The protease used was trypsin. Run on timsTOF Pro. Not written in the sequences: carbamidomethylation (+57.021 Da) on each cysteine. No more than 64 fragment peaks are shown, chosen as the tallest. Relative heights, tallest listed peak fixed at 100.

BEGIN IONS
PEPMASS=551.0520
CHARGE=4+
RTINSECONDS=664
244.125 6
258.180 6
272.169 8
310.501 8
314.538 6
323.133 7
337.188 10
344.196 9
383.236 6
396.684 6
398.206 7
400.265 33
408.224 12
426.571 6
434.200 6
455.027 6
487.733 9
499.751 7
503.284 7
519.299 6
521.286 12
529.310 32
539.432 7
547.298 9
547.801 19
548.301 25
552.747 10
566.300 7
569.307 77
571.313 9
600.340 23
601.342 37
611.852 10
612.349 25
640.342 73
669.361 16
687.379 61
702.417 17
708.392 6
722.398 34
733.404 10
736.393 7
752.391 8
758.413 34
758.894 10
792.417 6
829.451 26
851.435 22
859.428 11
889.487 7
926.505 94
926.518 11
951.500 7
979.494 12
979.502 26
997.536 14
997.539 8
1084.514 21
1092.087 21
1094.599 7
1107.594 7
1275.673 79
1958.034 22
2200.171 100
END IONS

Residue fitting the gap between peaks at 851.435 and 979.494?
The spacing comes out at 128.059. That corresponds to glutamine (Q), residue mass 128.059.

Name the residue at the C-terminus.
R = arginine.

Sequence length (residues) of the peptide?
21 residues long.

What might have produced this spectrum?
SRPVEAPNQKPAPAASAEKPR 0.99

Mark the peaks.
y2 = 272.169; PAPA internal = 337.188; y6++ = 344.196; y3-NH3 = 383.236; PAASA internal = 398.206; y3 = 400.265; PAPAA internal = 408.224; y15+++ = 521.286; y4 = 529.310; y11++ = 547.801; y11++ isotope = 548.301; b5 = 569.307; y5 = 600.340; y12++ = 611.852; a6 = 612.349; b6 = 640.342; y6-H2O = 669.361; y6 = 687.379; b14++ = 722.398; y7 = 758.413; b16-H2O++ = 792.417; y8 = 829.451; b8 = 851.435; y9 = 926.505; a9 = 951.500; b9 = 979.494; y10 = 997.539; y11 = 1094.599; b10 = 1107.594; b12 = 1275.673; y19 = 1958.034

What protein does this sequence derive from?
Kinesin (BruAb1_1029, Q57DA5), residues 1387 to 1407.

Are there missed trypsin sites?
No missed sites.